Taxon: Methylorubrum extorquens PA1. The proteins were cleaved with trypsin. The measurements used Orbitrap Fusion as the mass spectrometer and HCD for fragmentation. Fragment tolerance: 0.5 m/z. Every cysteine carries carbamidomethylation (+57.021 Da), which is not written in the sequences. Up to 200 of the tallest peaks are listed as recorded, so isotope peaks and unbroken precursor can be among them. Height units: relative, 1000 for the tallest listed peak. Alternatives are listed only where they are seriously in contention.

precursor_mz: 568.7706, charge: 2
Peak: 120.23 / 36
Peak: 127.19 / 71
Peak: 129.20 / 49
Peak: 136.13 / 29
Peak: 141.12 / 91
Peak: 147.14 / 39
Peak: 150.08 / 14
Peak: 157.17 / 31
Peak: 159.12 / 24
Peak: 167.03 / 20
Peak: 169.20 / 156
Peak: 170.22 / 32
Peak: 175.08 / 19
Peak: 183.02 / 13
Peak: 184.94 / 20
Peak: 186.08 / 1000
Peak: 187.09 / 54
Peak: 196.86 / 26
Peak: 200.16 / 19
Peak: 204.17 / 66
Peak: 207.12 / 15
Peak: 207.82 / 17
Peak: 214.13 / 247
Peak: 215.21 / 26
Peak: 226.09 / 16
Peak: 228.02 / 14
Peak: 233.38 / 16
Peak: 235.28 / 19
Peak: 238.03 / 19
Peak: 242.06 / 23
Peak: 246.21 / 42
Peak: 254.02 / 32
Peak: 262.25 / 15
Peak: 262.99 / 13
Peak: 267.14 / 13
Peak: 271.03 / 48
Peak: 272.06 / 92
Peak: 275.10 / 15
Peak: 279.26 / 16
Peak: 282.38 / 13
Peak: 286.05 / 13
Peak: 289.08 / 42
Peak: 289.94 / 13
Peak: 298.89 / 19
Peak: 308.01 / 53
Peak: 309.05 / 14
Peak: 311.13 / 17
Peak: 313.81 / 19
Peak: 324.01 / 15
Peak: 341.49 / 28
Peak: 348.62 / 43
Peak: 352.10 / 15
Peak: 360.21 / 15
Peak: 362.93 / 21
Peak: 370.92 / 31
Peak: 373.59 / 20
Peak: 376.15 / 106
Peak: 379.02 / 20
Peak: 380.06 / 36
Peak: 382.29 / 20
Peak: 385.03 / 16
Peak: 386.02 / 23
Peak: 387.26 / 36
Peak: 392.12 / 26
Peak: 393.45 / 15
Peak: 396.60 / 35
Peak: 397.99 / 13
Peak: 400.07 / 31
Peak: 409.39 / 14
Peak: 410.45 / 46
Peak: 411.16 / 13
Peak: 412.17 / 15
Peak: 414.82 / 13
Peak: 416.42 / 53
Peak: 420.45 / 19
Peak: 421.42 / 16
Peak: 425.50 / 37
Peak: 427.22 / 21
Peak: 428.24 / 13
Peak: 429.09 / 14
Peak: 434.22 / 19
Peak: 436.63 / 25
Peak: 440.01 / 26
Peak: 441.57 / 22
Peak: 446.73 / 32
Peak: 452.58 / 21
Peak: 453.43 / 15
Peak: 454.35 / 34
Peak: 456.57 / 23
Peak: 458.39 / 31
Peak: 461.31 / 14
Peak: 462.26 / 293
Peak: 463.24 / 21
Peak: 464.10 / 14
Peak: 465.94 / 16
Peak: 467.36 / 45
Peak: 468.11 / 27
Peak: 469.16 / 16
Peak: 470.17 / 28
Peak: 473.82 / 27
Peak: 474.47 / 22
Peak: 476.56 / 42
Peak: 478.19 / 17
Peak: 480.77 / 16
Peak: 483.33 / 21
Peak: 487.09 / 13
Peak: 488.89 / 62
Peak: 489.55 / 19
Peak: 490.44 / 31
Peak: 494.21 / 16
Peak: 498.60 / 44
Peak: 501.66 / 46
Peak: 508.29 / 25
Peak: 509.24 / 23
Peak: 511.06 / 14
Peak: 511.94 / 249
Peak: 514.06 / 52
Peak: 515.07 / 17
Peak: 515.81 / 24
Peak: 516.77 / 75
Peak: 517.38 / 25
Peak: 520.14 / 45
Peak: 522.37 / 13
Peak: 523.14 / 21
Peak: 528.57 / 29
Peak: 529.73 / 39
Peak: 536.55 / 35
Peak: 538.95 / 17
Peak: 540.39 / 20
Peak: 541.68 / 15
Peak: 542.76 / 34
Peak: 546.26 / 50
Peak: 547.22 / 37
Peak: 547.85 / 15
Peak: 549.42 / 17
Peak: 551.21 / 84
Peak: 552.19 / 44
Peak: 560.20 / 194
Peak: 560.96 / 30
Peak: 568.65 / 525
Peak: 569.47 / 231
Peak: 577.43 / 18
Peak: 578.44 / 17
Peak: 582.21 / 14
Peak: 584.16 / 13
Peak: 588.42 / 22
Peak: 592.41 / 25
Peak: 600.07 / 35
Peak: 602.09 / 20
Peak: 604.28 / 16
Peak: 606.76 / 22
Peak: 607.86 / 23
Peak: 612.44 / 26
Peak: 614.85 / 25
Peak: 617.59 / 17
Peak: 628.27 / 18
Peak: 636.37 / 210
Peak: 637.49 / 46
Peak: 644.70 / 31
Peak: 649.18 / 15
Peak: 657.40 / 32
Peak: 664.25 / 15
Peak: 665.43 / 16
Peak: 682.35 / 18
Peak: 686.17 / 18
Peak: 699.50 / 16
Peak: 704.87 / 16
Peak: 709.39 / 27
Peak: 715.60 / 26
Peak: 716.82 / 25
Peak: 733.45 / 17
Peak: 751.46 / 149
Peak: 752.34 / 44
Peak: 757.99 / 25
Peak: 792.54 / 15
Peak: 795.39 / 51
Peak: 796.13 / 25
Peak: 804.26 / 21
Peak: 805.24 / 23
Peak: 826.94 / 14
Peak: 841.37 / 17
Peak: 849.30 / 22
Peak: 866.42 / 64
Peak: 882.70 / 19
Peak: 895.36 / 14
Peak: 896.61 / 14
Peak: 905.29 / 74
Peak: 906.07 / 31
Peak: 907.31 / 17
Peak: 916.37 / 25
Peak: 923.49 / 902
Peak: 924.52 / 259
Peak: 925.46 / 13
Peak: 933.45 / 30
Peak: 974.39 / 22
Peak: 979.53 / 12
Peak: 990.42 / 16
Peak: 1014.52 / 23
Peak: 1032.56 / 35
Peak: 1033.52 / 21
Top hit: NVGDDFREGK
Est. probability: 0.99
PTMs: none; Chemical formula: C47H73N15O18; Calculated monoisotopic mass: 1135.5258 Da; Cleavages seen: 7 of 9; Observed mass: 1135.527 Da; Order not fixed by the main ion series: F6-E8
Fragment annotation: 147.14 y1, 204.17 y2, 636.37 y5, 751.46 y6, 376.15 y6 2+, 866.42 y7, 923.49 y8, 462.26 y8 2+, 511.94 y9 2+, 214.13 b2, 933.45 b8, 916.37 b8-NH3, 186.08 a2, 637.49 y5 isotope, 752.34 y6 isotope, 924.52 y8 isotope